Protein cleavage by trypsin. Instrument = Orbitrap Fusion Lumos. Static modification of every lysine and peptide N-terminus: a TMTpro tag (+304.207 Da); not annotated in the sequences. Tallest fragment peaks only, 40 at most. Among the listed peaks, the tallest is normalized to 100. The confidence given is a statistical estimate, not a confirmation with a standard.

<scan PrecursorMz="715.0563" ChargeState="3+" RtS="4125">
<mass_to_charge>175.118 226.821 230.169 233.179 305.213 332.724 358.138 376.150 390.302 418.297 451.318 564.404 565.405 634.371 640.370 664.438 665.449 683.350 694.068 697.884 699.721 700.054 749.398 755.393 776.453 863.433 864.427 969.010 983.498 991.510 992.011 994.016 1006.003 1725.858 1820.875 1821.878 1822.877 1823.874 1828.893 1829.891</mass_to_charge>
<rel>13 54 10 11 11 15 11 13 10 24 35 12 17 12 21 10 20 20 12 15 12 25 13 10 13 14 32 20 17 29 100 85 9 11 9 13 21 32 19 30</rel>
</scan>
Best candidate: LTDDDMT(+27.99)IIEGKR [more likely than not, 80%] or something else [less likely, 20%]
Peak identities:
y1	175.118
intact tag	305.213
y3^2	332.724
a1	390.302
b1	418.297
b3	634.371
y8^2	640.370
y3	664.438
y9^2	697.884
b4	749.398
y10^2	755.393
y4-NH3	776.453
y12^2	863.433
b5	864.427
y12	1725.858